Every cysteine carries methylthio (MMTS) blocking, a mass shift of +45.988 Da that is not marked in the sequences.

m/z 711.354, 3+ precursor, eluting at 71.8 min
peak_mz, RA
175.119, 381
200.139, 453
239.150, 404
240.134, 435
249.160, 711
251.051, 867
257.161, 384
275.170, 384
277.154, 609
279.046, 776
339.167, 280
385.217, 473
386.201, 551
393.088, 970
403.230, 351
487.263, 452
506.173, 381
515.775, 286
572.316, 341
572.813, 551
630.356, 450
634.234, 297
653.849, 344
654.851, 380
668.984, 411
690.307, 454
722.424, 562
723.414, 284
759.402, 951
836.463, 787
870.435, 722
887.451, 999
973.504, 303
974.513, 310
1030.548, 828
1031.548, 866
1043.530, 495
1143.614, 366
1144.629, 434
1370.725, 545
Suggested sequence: CENIQKPLSSVQENIQQK
How sure: 0.99
Chemical formula: C88H150N26O31S2; Calculated monoisotopic mass: 2131.0402 Da; Bonds covered: 10 of 17; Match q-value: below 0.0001; Source protein: Kinesin-like protein KIF11 (KIF11, P52732); Measured neutral mass: 2131.040 Da; Order not fixed by the main ion series: C1-E2, P7-V11, N14-I15, Q17-K18
Explained peaks: {"a2": 251.051, "y2-H2O": 257.161, "y2": 275.170, "b2": 279.046, "y3-H2O": 385.217, "y3-NH3": 386.201, "b3": 393.088, "y3": 403.230, "b4": 506.173, "y5": 630.356, "b5": 634.234, "y6": 759.402, "y7-NH3": 870.435, "y7": 887.451, "y12": 1370.725}

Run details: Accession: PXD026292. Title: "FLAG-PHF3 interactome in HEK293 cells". Organism(s): Homo sapiens. The sample: strain: HEK293T; material: cells (anti-FLAG immunoprecipitate); time: 48 h after transfection; extract: glycine eluate, trypsin digest. Protein cleavage by trypsin. Instrument used: Q Exactive. Fragmentation used: HCD.